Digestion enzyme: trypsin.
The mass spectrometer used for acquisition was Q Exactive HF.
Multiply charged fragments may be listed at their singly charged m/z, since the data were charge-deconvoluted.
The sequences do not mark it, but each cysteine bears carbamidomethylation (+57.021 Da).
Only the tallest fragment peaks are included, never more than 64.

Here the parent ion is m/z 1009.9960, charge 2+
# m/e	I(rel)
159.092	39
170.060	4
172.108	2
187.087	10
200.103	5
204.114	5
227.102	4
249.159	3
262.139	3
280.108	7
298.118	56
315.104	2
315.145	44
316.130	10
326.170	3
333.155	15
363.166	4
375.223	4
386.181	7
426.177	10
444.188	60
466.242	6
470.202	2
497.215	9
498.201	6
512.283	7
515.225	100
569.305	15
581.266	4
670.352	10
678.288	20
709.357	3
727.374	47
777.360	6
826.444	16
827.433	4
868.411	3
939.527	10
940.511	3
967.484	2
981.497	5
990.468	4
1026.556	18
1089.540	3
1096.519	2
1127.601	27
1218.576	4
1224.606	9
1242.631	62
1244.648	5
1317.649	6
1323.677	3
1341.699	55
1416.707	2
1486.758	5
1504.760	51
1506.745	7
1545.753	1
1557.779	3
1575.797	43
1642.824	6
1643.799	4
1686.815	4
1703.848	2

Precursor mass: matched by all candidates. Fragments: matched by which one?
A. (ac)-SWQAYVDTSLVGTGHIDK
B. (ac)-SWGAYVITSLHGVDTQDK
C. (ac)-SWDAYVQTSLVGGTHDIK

A - (ac)-SWQAYVDTSLVGTGHIDK. b and y ions that find a matching peak: 20 for A, 5 for B and 10 for C.

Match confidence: 99%
Peak identities: y2 = 262.139; y3 = 375.223; y4 = 512.283; y5 = 569.305; y6 = 670.352; y7 = 727.374; y8 = 826.444; y9 = 939.527; y10 = 1026.556; y11 = 1127.601; y12 = 1242.631; y13 = 1341.699; y14 = 1504.760; y15 = 1575.797; y16 = 1703.848; b2 = 316.130; b3 = 444.188; b4 = 515.225; b5 = 678.288; b6 = 777.360; y7-H2O = 709.357; y13-H2O = 1323.677; y14-H2O = 1486.758; y15-H2O = 1557.779; y16-NH3 = 1686.815; b2-H2O = 298.118; b3-H2O = 426.177; b4-H2O = 497.215; b4-NH3 = 498.201; int QA-CO = 172.108; int QA = 200.103; int WQ = 315.145; int QAY = 363.166; int WQA = 386.181; immonium W = 159.092